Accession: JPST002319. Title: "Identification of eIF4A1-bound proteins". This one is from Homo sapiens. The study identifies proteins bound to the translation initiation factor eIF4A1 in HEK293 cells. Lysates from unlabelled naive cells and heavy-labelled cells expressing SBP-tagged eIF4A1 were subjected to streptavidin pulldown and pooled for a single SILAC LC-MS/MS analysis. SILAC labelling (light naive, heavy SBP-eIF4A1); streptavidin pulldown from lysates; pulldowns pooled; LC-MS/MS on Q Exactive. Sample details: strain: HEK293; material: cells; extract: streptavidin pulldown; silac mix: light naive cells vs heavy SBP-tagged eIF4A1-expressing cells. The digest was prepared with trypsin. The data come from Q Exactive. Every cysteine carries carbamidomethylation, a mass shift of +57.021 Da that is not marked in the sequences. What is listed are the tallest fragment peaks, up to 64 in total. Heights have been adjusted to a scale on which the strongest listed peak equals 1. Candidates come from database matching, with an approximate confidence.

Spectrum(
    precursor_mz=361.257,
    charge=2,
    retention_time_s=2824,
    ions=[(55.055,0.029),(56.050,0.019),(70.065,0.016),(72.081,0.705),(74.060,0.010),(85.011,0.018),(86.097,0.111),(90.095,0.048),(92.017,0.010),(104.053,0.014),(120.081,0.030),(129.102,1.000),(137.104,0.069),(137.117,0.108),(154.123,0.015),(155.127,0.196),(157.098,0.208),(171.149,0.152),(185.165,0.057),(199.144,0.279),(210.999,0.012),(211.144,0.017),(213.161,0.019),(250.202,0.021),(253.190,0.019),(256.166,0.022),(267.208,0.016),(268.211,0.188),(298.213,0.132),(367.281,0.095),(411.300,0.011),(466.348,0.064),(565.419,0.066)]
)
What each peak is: 155.13 y1 | 268.21 y2 | 367.28 y3 | 466.35 y4 | 565.42 y5 | 157.10 b2 | 256.17 b3 | 137.12 y1-18 | 250.20 y2-18 | 129.10 a2 | 171.15 internal-VV-28 | 185.17 internal-VI-28 | 199.14 internal-VV | 213.16 internal-VI | 298.21 internal-VVV | 411.30 internal-VVVI | 72.08 imm(V) | 86.10 imm(L/I)
Match: GVVVVIK(+8) [high, 99%]
Elemental formula: C28[13C]6H64N6[15N]2O8; Matched intensity: 91%; Species: Homo sapiens; Observed mass: 720.499 Da